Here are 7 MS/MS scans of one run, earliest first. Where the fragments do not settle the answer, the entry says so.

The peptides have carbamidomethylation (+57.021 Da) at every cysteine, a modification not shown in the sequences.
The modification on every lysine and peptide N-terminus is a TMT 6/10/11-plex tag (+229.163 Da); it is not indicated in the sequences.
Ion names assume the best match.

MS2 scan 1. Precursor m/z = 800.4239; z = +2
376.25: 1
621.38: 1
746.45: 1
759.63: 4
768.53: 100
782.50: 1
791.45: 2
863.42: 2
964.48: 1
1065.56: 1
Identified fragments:
y(1) +K: 376.25
y(4) +SSA: 621.38
Putative IDs: {"SAM(ox)TTGGQSSAK": "strong"}
PTMs: oxidation on M3
Monoisotopic mass: 1598.8340 Da
Matched intensity: 2%
Protein: Myosin-binding protein C, slow-type (Mybpc1, A0A571BEN1)
Position in protein: 401-412
Species: Mus musculus

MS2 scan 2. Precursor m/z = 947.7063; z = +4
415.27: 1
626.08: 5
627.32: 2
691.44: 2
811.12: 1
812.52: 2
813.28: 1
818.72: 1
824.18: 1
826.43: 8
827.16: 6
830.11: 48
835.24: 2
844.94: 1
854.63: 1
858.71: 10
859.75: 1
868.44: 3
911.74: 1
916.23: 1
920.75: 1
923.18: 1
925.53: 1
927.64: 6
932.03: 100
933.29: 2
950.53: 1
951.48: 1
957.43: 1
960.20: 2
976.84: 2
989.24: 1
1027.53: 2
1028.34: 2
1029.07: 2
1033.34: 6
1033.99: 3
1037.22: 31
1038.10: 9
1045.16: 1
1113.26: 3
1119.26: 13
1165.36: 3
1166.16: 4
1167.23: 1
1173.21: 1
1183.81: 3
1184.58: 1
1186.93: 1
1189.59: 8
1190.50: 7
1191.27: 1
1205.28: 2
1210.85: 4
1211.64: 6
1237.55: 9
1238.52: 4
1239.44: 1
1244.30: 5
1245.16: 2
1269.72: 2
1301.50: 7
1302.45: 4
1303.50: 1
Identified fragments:
y(13)++: 626.08
y(17)++: 826.43
y(22)++: 1037.22
y(24)++ +GK: 1244.30
y(24)+++: 830.11
b(14)++: 858.71
b(23)++: 1269.72
b(32)-H2O+++ or b(32)-NH3+++: 1119.26
Putative IDs: {"GMP(ox)GSP(ox)GGP(ox)GNDGKPGPP(ox)GSQGESGRP(ox)GPP(ox)GPSGPR": "very weak", "GM(ox)P(ox)GSPGGP(ox)GNDGKPGPP(ox)GSQGESGRP(ox)GPP(ox)GPSGPR": "very weak", "GM(ox)P(ox)GSP(ox)GGPGNDGKPGPP(ox)GSQGESGRP(ox)GPP(ox)GPSGPR": "very weak"}
Positional isomers that this scan does not fully resolve.

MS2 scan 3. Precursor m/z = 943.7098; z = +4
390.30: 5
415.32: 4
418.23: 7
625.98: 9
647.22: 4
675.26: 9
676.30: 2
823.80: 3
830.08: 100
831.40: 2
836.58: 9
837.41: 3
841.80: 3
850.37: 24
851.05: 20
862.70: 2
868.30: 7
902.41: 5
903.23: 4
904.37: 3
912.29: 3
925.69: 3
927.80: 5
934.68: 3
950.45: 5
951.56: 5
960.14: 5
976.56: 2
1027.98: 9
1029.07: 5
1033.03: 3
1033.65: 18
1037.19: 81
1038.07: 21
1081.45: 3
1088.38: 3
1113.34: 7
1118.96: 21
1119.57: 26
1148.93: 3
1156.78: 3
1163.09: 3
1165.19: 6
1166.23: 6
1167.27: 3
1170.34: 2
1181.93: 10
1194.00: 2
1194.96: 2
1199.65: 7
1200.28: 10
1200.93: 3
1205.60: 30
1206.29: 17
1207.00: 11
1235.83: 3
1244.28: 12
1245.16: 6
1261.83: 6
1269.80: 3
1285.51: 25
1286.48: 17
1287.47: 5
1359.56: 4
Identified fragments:
y(10): 950.45
y(13)++ +SGR: 625.98
y(20)++: 960.14
y(22)++ +PG: 1037.19
y(24)++ +GK: 1244.28
y(24)+++: 830.08
y(34)+++: 1118.96
b(2) +GM: 418.23
b(5) +P(ox)GS: 675.26
b(8) +P(ox)GG: 902.41
b(11) +PGN: 1170.34
b(12) +D: 1285.51
b(14)++ +GK: 850.37
b(32)+++: 1119.57
b(35)+++ +SGP: 1200.28
y(22)-H2O++: 1027.98
y(23)-H2O++ or y(23)-NH3++: 1207.00
b(5) M+1: 676.30
b(8) M+1: 903.23
b(12) M+1: 1286.48
Putative IDs: {"GMP(ox)GSP(ox)GGPGNDGKPGPP(ox)GSQGESGRP(ox)GPP(ox)GPSGPR": "very weak", "GMP(ox)GSP(ox)GGPGNDGKP(ox)GPPGSQGESGRP(ox)GPP(ox)GPSGPR": "very weak", "GMP(ox)GSP(ox)GGPGNDGKPGP(ox)PGSQGESGRP(ox)GPP(ox)GPSGPR": "very weak"}
Positional isomers that this scan does not fully resolve.

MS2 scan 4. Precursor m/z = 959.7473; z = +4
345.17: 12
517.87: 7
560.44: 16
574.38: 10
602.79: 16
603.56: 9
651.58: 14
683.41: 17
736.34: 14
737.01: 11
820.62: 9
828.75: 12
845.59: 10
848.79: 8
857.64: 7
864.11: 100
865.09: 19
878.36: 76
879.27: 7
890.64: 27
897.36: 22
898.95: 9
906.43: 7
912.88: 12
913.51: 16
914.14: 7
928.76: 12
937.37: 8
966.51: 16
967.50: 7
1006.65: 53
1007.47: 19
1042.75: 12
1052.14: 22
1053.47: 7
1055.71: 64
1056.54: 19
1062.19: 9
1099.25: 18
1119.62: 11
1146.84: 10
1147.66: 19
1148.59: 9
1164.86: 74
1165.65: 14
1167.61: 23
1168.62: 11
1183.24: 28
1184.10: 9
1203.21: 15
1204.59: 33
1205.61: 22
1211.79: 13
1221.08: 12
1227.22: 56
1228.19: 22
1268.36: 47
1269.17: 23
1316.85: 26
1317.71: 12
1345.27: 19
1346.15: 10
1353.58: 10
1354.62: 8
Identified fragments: none made
Putative IDs: no peptide assigned

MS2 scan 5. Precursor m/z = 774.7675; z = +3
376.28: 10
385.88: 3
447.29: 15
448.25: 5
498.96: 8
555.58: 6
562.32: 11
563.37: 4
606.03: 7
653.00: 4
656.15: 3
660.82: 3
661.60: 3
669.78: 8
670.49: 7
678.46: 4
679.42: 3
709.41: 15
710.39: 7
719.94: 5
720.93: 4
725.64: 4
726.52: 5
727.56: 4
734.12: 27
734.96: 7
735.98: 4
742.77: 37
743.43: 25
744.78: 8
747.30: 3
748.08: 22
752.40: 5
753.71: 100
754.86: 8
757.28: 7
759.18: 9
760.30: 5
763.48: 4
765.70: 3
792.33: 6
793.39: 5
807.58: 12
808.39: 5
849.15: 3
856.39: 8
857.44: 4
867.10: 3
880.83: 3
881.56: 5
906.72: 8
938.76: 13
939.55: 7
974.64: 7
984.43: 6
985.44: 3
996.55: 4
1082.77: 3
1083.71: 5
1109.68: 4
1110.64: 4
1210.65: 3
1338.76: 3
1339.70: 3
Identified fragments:
y(1) +K: 376.28
y(2) +A: 447.29
y(3) +D: 562.32
y(4) +F: 709.41
y(5) +M(ox): 856.39
y(6) +Q: 984.43
b(7): 996.55
b(7)++: 498.96
b(8) +L: 1109.68
b(9) +T: 1210.65
b(9)++: 606.03
b(10) +Q: 1338.76
b(10)++: 669.78
b(11)++ +Q: 734.12
b(12)++ +M(ox): 807.58
b(14)++ +FD: 938.76
y(2) M+1: 448.25
y(3) M+1: 563.37
y(4) M+1: 710.39
y(5) M+1: 857.44
y(6) M+1: 985.44
b(8) M+1: 1110.64
b(10) M+1: 1339.70
Putative IDs: {"RALTVPELTQQM(ox)FDAK": "very strong"}
PTMs: oxidation on M12
Monoisotopic mass: 2321.2819 Da
Matched intensity: 34%

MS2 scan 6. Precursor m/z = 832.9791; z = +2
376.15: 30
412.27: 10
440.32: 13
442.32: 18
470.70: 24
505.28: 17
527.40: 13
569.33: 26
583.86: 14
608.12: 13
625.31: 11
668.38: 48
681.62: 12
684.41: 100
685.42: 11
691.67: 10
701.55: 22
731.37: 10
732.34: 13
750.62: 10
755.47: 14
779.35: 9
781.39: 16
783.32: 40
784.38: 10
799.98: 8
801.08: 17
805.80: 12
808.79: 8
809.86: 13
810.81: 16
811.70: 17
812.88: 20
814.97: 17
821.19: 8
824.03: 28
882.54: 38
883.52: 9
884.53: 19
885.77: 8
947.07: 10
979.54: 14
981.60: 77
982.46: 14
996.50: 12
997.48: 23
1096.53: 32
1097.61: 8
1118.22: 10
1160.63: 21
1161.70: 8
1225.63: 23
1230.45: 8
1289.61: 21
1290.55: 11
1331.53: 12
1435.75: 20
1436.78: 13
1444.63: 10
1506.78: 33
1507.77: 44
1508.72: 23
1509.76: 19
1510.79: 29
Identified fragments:
y(1) +K: 376.15
y(2) +E: 505.28
y(3) +Y: 668.38
y(4) +I: 781.39
y(5) +T: 882.54
y(6) +V: 981.60
y(7) +D: 1096.53
y(8) +E: 1225.63
b(2) +PI: 440.32
b(3) +E: 569.33
b(4) +D: 684.41
b(5) +V: 783.32
b(6) +T: 884.53
b(7) +I: 997.48
b(8) +Y: 1160.63
b(9) +E: 1289.61
b(7)-H2O: 979.54
a(2): 412.27
a(5): 755.47
precursor-H2O++: 824.03
b(4) M+1: 685.42
b(5) M+1: 784.38
y(5) M+1: 883.52
y(6) M+1: 982.46
y(7) M+1: 1097.61
b(8) M+1: 1161.70
b(9) M+1: 1290.55
Putative IDs: {"PIEDVTIYEK": "very strong"}
PTMs: only the fixed ones
Monoisotopic mass: 1663.9438 Da
Matched intensity: 55%
Protein: Titin (Ttn, A2ASS6)
Position in protein: 13191-13200
Species: Mus musculus

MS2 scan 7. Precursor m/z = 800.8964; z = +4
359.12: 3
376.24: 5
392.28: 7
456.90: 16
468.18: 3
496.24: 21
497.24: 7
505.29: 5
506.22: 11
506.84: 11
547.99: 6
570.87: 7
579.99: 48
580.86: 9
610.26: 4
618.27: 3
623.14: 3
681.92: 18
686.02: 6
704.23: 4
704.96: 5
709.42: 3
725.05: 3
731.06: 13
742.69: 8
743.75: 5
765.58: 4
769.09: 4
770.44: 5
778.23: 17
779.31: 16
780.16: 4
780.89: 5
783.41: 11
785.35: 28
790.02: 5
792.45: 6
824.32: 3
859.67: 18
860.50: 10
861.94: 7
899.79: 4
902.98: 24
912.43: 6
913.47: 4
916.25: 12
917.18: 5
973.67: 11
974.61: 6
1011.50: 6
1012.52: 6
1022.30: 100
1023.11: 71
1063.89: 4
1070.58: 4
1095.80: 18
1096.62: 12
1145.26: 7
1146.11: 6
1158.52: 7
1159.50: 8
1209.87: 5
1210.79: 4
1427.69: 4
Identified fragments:
y(1) +K: 376.24
y(2) +E: 505.29
y(3) +I: 618.27
y(10)++: 778.23
y(11)++ +Y: 859.67
y(12)++ +L: 916.25
y(14)++ +PD: 1022.30
y(14)+++: 681.92
y(15)++ +M(ox): 1095.80
y(15)+++: 731.06
y(16)++ +V: 1145.26
y(17)++ +E: 1209.87
b(2) +EH: 496.24
b(4) +PW(kyn): 783.41
b(4)++: 392.28
b(5) +E: 912.43
b(5)++: 456.90
b(6) +V: 1011.50
b(6)++: 506.22
b(7) +M(ox): 1158.52
b(7)++: 579.99
b(9)++ +PD: 686.02
b(10)++ +L: 742.69
y(7)-H2O: 1070.58
y(6) or y(13)++: 973.67
b(2) M+1: 497.24
Putative IDs: {"EHPW(kyn)EVM(ox)PDLYFYRDPEEIEK": "strong"}
PTMs: oxidation to kynurenine on W4 and oxidation on M7
Monoisotopic mass: 3199.5578 Da
Matched intensity: 55%
Protein: Small ribosomal subunit protein uS2 (Rpsa, P14206)
Position in protein: 192-212
Species: Mus musculus

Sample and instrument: This sample is of Mus musculus origin. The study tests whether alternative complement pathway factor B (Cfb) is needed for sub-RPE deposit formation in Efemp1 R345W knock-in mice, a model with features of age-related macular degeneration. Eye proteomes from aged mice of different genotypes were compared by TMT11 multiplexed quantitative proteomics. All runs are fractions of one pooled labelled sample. The proteins underwent trypsin digestion. These are CID spectra acquired on Orbitrap Fusion Lumos. Fragment tolerance: 0.5 m/z.